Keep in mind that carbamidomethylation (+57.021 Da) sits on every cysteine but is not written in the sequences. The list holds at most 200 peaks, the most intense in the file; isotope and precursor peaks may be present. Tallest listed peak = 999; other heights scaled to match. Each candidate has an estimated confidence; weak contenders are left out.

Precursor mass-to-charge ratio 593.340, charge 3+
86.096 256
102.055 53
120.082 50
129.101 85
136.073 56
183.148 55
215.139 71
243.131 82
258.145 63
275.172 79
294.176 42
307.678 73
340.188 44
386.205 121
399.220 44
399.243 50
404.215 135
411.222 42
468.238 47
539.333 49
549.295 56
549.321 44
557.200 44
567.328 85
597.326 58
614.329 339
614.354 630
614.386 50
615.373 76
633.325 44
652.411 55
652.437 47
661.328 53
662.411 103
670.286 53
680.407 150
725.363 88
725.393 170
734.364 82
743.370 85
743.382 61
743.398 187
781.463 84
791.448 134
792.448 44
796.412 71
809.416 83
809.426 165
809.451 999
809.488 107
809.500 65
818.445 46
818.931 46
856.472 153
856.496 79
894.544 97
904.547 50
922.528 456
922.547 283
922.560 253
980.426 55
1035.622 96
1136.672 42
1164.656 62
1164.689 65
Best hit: EIRPALELLEPIEQK (confidence 99%)
Share of listed intensity explained: 62%
Backbone bonds with an ion: 9 of 14
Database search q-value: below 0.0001
Organism: Homo sapiens
Precursor neutral mass: 1776.998 Da
Assigned peaks:
L/I immonium: 86.10
a1: 102.06
y1-H2O: 129.10
a2: 215.14
b2: 243.13
y2-NH3: 258.15
y2: 275.17
y5(2+): 307.68
internal LEP: 340.19
y3-H2O: 386.21
y3: 404.22
internal PALE: 411.22
a5: 539.33
b5-H2O: 549.32
b5: 567.33
y5-NH3: 597.33
y5: 614.35
a6: 652.41
b6-H2O: 662.41
b6: 680.41
y6-H2O: 725.39
y6: 743.40
b7-H2O: 791.45
b7-H2O 13C: 792.45
b7: 809.45
y7: 856.47
a8: 894.54
b8: 922.53
b9: 1035.62
a10: 1136.67
b10: 1164.66

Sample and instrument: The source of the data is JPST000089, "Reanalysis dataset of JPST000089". Derived from Homo sapiens. The sample: strain: TIG-120; material: dermal fibroblast cells. Protein digestion was performed with trypsin. Spectra from TripleTOF 5600.